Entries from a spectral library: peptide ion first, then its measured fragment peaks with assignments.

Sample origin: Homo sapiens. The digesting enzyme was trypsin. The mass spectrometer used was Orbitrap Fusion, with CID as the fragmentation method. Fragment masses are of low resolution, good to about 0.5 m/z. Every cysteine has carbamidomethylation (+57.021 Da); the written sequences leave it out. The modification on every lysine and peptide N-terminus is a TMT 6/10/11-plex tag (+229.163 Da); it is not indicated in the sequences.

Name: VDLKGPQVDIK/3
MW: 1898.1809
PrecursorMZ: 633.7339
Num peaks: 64
230.21 11
329.24 5 b_1
376.33 12 y_1
443.45 4
444.26 27 b_2
445.24 6 b_2 13C
457.92 19 b_4(2+)
486.45 10 b_5(2+)
489.39 41 y_2
490.33 16 y_2 13C
534.79 5
557.19 5
561.27 4
581.45 4
583.26 4
585.01 7
598.19 6
599.02 34 b_7(2+)
600.05 4
604.38 15 y_3
605.32 4 y_3 13C
611.45 4
612.67 4
613.93 7
616.15 6
617.87 5
618.65 6
620.89 3
621.91 4
622.79 9
624.53 11
625.19 10
626.27 3
627.52 6
628.39 7
648.67 10 b_8(2+)
672.02 9 y_8(2+)
697.43 5
703.53 9 y_4
704.53 6
706.06 100 b_9(2+)
707.12 16
711.15 4
716.73 4
728.69 48 y_9(2+)
729.56 15
734.38 6
762.57 10 b_10(2+)
777.37 3
786.17 28 y_10(2+)
792.58 4
835.82 11
836.68 5
862.35 7
863.35 9
871.40 74
872.20 76
873.20 24
874.13 5
914.59 4 b_4
967.65 5 y_7-H2O
971.74 3 b_5
985.61 8 y_7
986.64 4 y_7 13C
Probability correct: 0.99

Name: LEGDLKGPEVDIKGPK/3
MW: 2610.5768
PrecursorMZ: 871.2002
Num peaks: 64
376.34 7 y_1
472.35 9 b_2
473.42 11 y_2
500.99 77 y_5(2+)
530.42 17 y_3
558.51 7
586.41 7 b_7(2+)
608.04 11 y_7(2+)
644.40 54 b_4
645.35 9 b_4 13C
656.88 26 y_12(3+)
699.37 16 b_9(2+)
700.20 10
714.32 18
721.19 5 y_9(2+)
749.38 19 y_10(2+) or b_10(2+)
750.12 7
757.29 11 y_15(3+) or b_5
806.65 74 b_11(2+)
807.48 9
813.13 6
818.86 40
819.90 14
842.64 7
843.68 9
844.67 8
850.44 12
853.64 6
854.82 5
855.76 9
887.70 12 y_4
905.71 7
906.49 9
928.05 10 y_11(2+)
928.76 6
968.64 9
984.61 62 y_12(2+)
985.28 46
986.71 5
1000.75 39 y_5
1001.71 13 y_5 13C
1028.11 6
1033.32 6
1041.88 36 b_13(2+)
1042.78 9
1070.50 23 b_14(2+) or y_14(2+)
1071.33 16
1114.84 13 b_6
1115.77 14 y_6
1126.60 7
1127.87 7
1135.04 10 y_15(2+)
1135.84 11
1191.61 8
1192.27 16
1214.81 8 y_7
1218.90 31
1219.87 12
1227.56 100
1228.43 93
1229.45 44
1498.02 8 y_10
1611.97 26 b_11
1612.96 19 b_11 13C
Probability correct: 0.98